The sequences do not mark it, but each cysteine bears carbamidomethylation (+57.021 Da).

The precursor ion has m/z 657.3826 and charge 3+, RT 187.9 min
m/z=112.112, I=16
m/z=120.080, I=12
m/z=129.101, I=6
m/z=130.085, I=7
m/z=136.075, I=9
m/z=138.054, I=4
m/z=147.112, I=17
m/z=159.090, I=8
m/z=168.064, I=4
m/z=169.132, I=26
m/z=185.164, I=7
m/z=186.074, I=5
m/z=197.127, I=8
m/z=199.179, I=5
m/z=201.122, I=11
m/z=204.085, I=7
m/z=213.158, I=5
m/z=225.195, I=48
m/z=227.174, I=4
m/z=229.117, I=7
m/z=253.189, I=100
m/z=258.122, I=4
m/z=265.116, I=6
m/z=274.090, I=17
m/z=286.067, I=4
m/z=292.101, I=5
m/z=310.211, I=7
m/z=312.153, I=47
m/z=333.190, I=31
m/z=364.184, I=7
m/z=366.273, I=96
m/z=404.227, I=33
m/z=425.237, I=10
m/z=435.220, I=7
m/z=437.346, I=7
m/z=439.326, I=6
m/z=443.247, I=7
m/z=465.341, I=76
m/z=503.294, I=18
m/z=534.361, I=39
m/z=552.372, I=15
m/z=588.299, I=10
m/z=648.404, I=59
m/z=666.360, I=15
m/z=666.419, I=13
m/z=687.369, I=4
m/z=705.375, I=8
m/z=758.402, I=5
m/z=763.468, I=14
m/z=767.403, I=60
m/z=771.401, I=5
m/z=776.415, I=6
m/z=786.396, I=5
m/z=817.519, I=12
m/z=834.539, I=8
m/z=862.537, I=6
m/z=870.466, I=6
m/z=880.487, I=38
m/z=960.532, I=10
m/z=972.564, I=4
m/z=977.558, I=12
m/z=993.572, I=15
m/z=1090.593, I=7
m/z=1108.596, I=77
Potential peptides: {"(+26)-LLIVSNPVDILTYVAWK": 0.85}
Calculated mass: 1969.1288 Da
Matched intensity: 88%
Labelled peaks:
m/z=112.112, I=16 a1
m/z=120.080, I=12 ?
m/z=129.101, I=6 y1-H2O
m/z=130.085, I=7 y1-NH3
m/z=136.075, I=9 Y immonium
m/z=138.054, I=4 ?
m/z=147.112, I=17 y1
m/z=159.090, I=8 W immonium
m/z=168.064, I=4 ?
m/z=169.132, I=26 int. PV-CO
m/z=185.164, I=7 int. IV-CO
m/z=186.074, I=5 ?
m/z=197.127, I=8 int. PV
m/z=199.179, I=5 int. LI-CO
m/z=201.122, I=11 int. DI-CO
m/z=204.085, I=7 ?
m/z=213.158, I=5 int. IV
m/z=225.195, I=48 a2
m/z=227.174, I=4 int. LI
m/z=229.117, I=7 int. DI
m/z=253.189, I=100 b2
m/z=258.122, I=4 int. AW
m/z=265.116, I=6 int. TY
m/z=274.090, I=17 ?
m/z=286.067, I=4 ?
m/z=292.101, I=5 ?
m/z=310.211, I=7 ?
m/z=312.153, I=47 int. PVD
m/z=333.190, I=31 y2
m/z=364.184, I=7 int. TYV
m/z=366.273, I=96 b3
m/z=404.227, I=33 y3
m/z=425.237, I=10 int. PVDI
m/z=435.220, I=7 int. TYVA
m/z=437.346, I=7 a4
m/z=439.326, I=6 ?
m/z=443.247, I=7 int. DILT
m/z=465.341, I=76 b4
m/z=503.294, I=18 y4
m/z=534.361, I=39 b5-H2O
m/z=552.372, I=15 b5
m/z=588.299, I=10 ?
m/z=648.404, I=59 b6-H2O
m/z=666.360, I=15 y5
m/z=666.419, I=13 b6
m/z=687.369, I=4 ?
m/z=705.375, I=8 ?
m/z=758.402, I=5 ?
m/z=763.468, I=14 b7
m/z=767.403, I=60 y6
m/z=771.401, I=5 ?
m/z=776.415, I=6 ?
m/z=786.396, I=5 ?
m/z=817.519, I=12 ?
m/z=834.539, I=8 a8
m/z=862.537, I=6 b8
m/z=870.466, I=6 ?
m/z=880.487, I=38 y7
m/z=960.532, I=10 b9-NH3
m/z=972.564, I=4 ?
m/z=977.558, I=12 b9
m/z=993.572, I=15 y8
m/z=1090.593, I=7 y9-H2O
m/z=1108.596, I=77 y9

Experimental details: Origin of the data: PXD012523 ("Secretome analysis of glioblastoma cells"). Sample origin: Homo sapiens. The study asks which proteins glioblastoma cells secrete under hypoxia in a PERK-dependent way. Conditioned serum-free media from LN308 cells were collected after 72 h under hypoxia or normoxia, with or without the PERK inhibitor GSK2606414, and analysed by label-free shotgun proteomics. Recorded for this sample: strain: LN308 glioblastoma cell line; material: conditioned medium (secretome); medium: serum-free DMEM; extract: ethanol-precipitated proteins, tryptic digest. Proteolysis was carried out with trypsin. Analysis was carried out on Q Exactive.